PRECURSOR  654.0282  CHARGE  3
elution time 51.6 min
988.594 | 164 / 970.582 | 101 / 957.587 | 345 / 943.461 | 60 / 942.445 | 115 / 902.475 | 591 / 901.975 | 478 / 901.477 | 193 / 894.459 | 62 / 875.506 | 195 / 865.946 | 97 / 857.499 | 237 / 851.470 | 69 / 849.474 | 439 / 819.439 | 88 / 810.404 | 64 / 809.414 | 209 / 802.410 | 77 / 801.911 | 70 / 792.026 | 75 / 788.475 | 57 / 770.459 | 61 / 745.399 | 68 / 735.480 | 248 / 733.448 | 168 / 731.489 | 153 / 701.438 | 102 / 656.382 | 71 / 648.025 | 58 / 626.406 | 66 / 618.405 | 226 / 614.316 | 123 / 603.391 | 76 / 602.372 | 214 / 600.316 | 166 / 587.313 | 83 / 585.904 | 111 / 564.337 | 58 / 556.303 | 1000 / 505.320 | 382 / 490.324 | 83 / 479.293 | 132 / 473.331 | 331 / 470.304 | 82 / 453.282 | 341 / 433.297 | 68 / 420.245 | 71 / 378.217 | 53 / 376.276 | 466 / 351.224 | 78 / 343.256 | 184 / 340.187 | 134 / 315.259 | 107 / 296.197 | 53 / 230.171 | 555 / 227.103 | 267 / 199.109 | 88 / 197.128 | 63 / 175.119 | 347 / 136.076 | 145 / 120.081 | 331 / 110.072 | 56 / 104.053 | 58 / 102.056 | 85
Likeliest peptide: (+229.16)-IFLMDLNEPYPK(+229.16) plus a sodium ion in place of a proton (+21.982 Da), site not determined (90%)
Protein match: Serum paraoxonase/lactonase 3 (Pon3, Q68FP2) | Protein positions: 85-96
What each peak is: y1 = 376.276 | y2 = 473.331 | y4 = 733.448 | y7++ = 556.303 | y11++ = 809.414 | b1 = 343.256 | b2 = 490.324 | b5 = 849.474 | a1 = 315.259 | precursor-H2O+++ = 648.025 | M immonium = 104.053 | F immonium = 120.081 | Y immonium = 136.076 | whole tag = 230.171

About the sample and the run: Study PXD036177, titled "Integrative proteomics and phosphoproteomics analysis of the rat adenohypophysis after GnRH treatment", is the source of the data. The sample derives from Rattus norvegicus. Conditions of this sample: material: adenohypophysis; multiplexed conditions: negative control and GnRH (gonadorelin) treated. Cleaved with trypsin. Spectra from Q Exactive HF, fragmentation method HCD.